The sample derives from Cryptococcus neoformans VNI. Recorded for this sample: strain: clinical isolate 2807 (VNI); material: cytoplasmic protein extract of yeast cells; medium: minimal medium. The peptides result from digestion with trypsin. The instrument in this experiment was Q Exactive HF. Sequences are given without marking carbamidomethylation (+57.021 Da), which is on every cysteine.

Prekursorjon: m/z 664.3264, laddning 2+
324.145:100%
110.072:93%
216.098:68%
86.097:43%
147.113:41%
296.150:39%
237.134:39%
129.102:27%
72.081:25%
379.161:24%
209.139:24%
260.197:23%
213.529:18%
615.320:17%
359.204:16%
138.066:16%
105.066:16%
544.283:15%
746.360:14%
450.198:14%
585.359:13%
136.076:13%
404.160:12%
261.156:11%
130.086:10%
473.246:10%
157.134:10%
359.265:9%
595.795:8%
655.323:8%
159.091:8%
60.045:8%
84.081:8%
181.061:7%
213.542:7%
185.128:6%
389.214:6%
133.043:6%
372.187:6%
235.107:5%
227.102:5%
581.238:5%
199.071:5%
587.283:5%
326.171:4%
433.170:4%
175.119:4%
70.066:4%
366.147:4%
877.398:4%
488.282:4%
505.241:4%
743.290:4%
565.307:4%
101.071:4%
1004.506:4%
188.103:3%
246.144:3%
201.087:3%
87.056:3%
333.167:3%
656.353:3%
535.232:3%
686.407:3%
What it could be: {"HWGCTTPEVIK": "99%"}
PTMs: only the fixed ones
Matched intensity: 52%
Backbone bonds with an ion: 7 of 10
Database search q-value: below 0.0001
Protein: PARP-type domain-containing protein (CNAG_02941, J9VJY4)
Residues: 50-60
Species: Cryptococcus neoformans
Observed mass: 1326.638 Da
Residues the ladder does not order: G3-T5, P7-E8
Fragment ions: 70.07 imm P; 72.08 imm V; 84.08 imm K-17; 86.10 imm L/I; 110.07 imm H; 129.10 y1-18; 130.09 y1-17; 133.04 imm C(cam); 147.11 y1; 159.09 imm W; 227.10 int PE; 260.20 y2; 296.15 a2; 324.15 b2; 326.17 int PEV; 359.27 y3; 585.36 y5; 587.28 y10-17^2; 595.80 y10^2; 655.32 precursor-18^2; 686.41 y6; 743.29 b6; 1004.51 y9
Looks chimeric with: SQYAMMAANPSR, 2+, precursor 663.80. Ions: 175.12 y1; 216.10 b2; 359.20 y3; 379.16 b3; 450.20 b4; 473.25 y4; 544.28 y5; 581.24 b5; 615.32 y6; 746.36 y7; 877.40 y8